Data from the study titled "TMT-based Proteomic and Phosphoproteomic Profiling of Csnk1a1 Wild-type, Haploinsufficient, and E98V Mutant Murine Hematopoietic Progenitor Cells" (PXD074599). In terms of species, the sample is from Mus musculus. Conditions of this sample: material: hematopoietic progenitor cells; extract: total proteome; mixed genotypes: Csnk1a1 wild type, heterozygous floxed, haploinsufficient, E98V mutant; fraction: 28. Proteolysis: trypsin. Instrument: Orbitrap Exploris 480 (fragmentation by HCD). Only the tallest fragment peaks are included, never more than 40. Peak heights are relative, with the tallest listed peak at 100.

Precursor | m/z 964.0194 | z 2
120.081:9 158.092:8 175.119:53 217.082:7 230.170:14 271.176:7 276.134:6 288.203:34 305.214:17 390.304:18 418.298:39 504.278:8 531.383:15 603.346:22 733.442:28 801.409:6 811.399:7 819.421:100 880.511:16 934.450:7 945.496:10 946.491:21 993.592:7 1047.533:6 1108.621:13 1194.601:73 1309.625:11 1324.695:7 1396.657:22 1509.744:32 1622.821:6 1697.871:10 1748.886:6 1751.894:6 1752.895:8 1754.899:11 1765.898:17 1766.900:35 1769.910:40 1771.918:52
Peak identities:
175.119,y1
288.203,y2
504.278,y4
603.346,y5
819.421,y7
934.450,y8
1047.533,y9
1194.601,y10
1309.625,y11
1396.657,y12
1509.744,y13
418.298,b1
531.383,b2
733.442,b4
880.511,b5
993.592,b6
1108.621,b7
1324.695,b9
158.092,y1-NH3
271.176,y2-NH3
801.409,y7-H2O
390.304,a1
217.082,internal SE
120.081,imm(F)
305.214,tag ion
Matches: {"(tmtpro)-LLSDFLDSEVSELR": 0.99}
Elemental formula: C79[13C]7H140N18[15N]2O29 | Theoretical neutral mass: 1926.0271 Da | Explained intensity: 69% | Backbone bonds with an ion: 11 of 13 | Source protein: Non-SMC condensin I complex, subunit G (Ncapg, E9PWG6) | Neutral mass: 1926.024 Da